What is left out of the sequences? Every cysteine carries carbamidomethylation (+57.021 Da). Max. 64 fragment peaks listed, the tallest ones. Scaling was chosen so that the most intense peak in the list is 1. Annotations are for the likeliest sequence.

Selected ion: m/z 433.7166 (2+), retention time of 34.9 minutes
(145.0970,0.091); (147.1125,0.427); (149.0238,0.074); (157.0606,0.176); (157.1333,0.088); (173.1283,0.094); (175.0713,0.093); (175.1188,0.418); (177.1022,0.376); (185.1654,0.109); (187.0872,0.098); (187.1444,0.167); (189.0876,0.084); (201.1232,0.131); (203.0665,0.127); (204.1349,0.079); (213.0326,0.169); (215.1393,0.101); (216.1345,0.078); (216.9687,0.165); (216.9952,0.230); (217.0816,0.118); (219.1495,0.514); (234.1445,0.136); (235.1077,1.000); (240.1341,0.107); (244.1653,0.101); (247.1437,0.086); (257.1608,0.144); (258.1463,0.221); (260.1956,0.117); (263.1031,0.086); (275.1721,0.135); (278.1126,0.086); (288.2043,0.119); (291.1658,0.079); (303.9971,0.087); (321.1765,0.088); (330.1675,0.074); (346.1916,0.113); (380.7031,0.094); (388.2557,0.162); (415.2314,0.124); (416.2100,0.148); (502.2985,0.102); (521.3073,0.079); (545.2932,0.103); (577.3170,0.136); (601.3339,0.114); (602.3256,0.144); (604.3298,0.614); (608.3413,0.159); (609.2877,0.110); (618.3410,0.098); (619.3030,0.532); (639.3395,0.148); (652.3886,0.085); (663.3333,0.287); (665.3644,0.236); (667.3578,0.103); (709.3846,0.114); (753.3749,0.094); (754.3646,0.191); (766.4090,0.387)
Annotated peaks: 147.11 -> y1; 235.11 -> a2; 257.16 -> y2-H2O; 258.15 -> y2-NH3; 263.10 -> b2; 275.17 -> y2; 330.17 -> internal SEL; 388.26 -> y3; 604.33 -> y5
Peptide call: DFSELQK (85%)
Modified residues: none | Precursor mass error: +0.6 ppm | Cleavages seen: 4 of 6 | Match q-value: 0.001 | Source protein: Microtubule actin crosslinking factor 1 (MACF1, A0AAA9T0L5) | Taxon: Bos taurus | Neutral mass: 865.419 Da

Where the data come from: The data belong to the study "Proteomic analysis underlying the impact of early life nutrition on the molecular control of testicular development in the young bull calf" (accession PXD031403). Sample from Bos taurus. Recorded for this sample: material: testes parenchyma. Cleavage enzyme: trypsin. Setup: Q Exactive, HCD.